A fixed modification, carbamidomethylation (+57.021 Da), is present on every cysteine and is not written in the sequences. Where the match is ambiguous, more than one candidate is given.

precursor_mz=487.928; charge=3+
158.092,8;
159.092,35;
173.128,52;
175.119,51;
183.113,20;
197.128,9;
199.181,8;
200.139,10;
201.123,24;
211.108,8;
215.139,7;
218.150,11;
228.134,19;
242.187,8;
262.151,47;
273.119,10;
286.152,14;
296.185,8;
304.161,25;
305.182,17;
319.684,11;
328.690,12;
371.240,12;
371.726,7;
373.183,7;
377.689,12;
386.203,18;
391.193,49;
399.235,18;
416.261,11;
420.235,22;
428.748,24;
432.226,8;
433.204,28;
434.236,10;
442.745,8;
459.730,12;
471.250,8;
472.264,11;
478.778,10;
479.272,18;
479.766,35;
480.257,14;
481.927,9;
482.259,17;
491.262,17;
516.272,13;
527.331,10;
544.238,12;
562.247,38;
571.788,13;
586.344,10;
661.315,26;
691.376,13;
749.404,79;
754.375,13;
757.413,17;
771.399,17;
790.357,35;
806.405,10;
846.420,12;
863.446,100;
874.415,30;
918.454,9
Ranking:
- RELKEDSLWSAK | 0.99
Mods: none; Elemental formula: C64H104N18O21; Calculated monoisotopic mass: 1460.7623 Da; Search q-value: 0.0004; Residues the ladder does not order: R1-E2, S7-L8, A11-K12
Explained peaks: 159.09 [immonium W], 201.12 [y2-NH3+], 386.20 [b6++], 399.24 [b3+], 491.26 [y4+], 305.18 [y3+], 771.40 [b6+], 286.15 [b2+], 754.38 [b6-NH3+], 691.38 [y6+], 377.69 [b6-NH3++], 328.69 [b5++], 371.24 [a3+], 319.68 [b5-H2O++], 218.15 [y2+], 806.41 [y7+], 527.33 [b4+], 200.14 [y2-H2O+], 481.93 [precursor-H2O+++]

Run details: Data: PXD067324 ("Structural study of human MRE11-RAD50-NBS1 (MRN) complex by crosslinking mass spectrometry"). The sample material stems from Homo sapiens. Recorded for this sample: material: purified recombinant MRN complex with ATM and DNA; strain: Expi293F (expression host); treatment: BS3 crosslinking with 80 bp dsDNA, ATP and ATM; extract: in-gel trypsin digest. Cleaved with trypsin. MS instrument: Orbitrap Exploris 480. These are deconvoluted peaks, so an ion of higher charge, the precursor included, can appear at its 1+ m/z.